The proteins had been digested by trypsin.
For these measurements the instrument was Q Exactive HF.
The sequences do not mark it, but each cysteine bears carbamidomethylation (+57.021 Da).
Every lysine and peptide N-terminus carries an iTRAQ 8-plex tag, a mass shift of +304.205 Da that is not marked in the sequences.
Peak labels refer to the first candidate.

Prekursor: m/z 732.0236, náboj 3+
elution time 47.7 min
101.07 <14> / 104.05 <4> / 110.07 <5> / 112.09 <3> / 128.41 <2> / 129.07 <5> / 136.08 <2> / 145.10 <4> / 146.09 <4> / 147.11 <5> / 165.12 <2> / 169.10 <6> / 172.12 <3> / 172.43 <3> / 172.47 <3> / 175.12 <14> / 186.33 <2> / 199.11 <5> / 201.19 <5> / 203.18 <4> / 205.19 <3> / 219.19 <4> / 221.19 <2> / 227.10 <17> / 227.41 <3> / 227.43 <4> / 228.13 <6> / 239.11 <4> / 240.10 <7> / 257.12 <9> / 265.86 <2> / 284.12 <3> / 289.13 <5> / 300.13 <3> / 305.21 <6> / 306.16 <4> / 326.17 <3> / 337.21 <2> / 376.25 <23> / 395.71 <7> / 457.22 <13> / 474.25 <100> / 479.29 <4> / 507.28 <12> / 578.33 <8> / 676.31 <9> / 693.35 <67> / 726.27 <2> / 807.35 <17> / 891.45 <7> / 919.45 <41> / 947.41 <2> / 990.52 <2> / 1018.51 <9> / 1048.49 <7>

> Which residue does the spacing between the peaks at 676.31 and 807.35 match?
The residue mass of methionine (M) is 131.04, which matches the gap of 131.04.

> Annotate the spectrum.
  101.07 imm(Q)
  104.05 imm(M)
  112.09 imm(R-NH3)
  169.10 internal PA
  175.12 y1
  199.11 internal PE-CO
  227.10 internal PE
  228.13 internal VQ
  257.12 internal QQ
  284.12 internal ADP
  289.13 y2-NH3
  300.13 internal PAM
  305.21 cleaved tag
  306.16 y2
  326.17 internal PEV
  376.25 b1
  457.22 y4-NH3
  474.25 y4
  479.29 a2
  507.28 b2
  578.33 b3
  676.31 y6
  693.35 b4
  807.35 y7
  891.45 a6
  919.45 b6
  990.52 a7
  1018.51 b7
  1048.49 y9

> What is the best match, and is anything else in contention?
AMADPEVQQIMSDPAMR, confident, 99%

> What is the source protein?
Stress-induced-phosphoprotein 1 (STIP1, A0A452E5N4), residues 489 to 505; number of other genes with the same peptide: 1.

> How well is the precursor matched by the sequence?
Expected m/z 732.0251; deviation -2.1 ppm.

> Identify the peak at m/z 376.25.
Identity of m/z 376.25: b1 - the first residue (A), charge 1+.